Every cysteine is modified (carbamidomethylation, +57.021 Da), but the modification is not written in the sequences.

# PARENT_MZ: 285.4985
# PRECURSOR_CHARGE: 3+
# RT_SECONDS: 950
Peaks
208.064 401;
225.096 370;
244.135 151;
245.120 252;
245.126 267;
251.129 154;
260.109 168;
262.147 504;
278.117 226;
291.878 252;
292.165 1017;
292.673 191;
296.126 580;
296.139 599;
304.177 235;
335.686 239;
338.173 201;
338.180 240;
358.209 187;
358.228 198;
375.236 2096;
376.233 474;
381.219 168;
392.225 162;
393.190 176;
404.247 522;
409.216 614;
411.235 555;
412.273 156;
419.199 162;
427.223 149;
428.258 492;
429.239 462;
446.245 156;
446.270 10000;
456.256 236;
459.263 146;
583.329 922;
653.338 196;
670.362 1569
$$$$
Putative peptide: ALSHAISR (prob. 99%)
Monoisotopic mass: 853.4770 Da | Precursor mass error: -3.9 ppm | From protein: Actin, cytoplasmic 2 (NEF87_003313, A0ABY6HUK8) | Protein positions: 173-180 | Protein's organism: Candidatus Lokiarchaeum | Residues whose order the peaks leave open: S7-R8
Identified fragments: y4 = 446.270 | y3 = 375.236 | y6 = 670.362 | y5++ = 292.165 | y5 = 583.329 | b4 = 409.216 | y2 = 262.147 | y4-H2O = 428.258 | y4-NH3 = 429.239 | int. SH = 225.096 | y2-NH3 = 245.126 | int. LSH = 338.180 | y6++ = 335.686 | y6-NH3 = 653.338 | y3-NH3 = 358.209 | y7++ = 392.225

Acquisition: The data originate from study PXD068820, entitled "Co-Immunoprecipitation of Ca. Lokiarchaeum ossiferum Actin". This sample is of Candidatus Lokiarchaeum ossiferum origin. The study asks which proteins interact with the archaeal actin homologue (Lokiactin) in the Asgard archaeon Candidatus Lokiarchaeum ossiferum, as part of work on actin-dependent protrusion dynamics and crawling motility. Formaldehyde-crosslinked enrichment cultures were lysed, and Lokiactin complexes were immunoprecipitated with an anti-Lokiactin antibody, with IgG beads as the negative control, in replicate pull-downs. Sample conditions: material: formaldehyde-crosslinked cell lysate; treatment: anti-Lokiactin antibody pull-down; extract: immunoprecipitation, on-bead digest. Digestion: trypsin. Source instrument: timsTOF HT.